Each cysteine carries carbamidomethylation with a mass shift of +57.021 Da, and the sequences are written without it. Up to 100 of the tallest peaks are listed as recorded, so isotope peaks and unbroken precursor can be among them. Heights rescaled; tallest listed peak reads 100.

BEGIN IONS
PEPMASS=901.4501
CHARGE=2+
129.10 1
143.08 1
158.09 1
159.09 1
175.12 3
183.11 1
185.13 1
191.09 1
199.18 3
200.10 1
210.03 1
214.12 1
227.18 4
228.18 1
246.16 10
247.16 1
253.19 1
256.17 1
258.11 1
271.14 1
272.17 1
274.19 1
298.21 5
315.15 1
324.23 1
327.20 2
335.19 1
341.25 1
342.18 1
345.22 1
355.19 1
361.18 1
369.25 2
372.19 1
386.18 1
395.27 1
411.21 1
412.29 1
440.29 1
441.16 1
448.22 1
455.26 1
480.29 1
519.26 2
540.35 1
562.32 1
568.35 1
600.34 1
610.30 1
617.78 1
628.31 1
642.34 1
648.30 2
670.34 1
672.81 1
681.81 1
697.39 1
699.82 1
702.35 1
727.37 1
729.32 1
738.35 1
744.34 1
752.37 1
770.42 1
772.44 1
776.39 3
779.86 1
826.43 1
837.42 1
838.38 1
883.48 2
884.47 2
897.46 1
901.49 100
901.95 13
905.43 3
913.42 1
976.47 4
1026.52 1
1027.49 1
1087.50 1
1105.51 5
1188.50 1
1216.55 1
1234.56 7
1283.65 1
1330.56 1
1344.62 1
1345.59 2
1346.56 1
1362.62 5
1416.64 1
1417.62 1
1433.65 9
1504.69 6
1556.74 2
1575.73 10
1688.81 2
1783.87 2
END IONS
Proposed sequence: LLAAAQEEAEKEASDAR (0.99)
Monoisotopic mass: 1800.8854 Da
Mass error: +0.2 ppm
Matched intensity: 44%
Cleavages seen: 16 of 16
Protein: Peptide chain release factor 1 (prfA, A0ABY3YZS3)
Location: 280-296
Species: Streptomyces rimosus
Observed mass: 1800.886 Da
Order not fixed by the main ion series: none
Fragment assignments:
y15	1575.73
y2	246.16
y13	1433.65
y11	1234.56
y14	1504.69
y12	1362.62
b3	298.21
y10	1105.51
y9	976.47
b2	227.18
y1	175.12
a2	199.18
y7	776.39
y8	905.43
y12-NH3	1345.59
y5	519.26
b15	1556.74
int. LAAA	327.20
y6	648.30
y16	1688.81
b4	369.25
int. LAA	256.17
a5	412.29
b5	440.29
a4	341.25
y11-H2O	1216.55
b6	568.35
y12^2	681.81
int. AAA	214.12
y12-H2O^2	672.81
y2+i	247.16
int. AA	143.08
y14-NH3^2	744.34
y4	448.22
y15-NH3^2	779.86
int. AAQ	271.14
int. LA	185.13
y10-H2O	1087.50
int. AQ	200.10
int. QE	258.11
y1-NH3	158.09
b2+i	228.18
b10	1026.52
b7	697.39
y13-NH3	1416.64
y3	361.18
b12	1283.65
b8	826.43
int. AAAQ	342.18
a6	540.35
y11^2	617.78

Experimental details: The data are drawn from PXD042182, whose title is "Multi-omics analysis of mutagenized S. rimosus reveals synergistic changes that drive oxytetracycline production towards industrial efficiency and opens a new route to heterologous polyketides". organism=Streptomyces rimosus subsp. rimosus. Sample conditions: material: cells. Proteins were digested with trypsin. Instrument used: Q Exactive HF. Charge deconvolution was applied to those fragments whose charge was readable.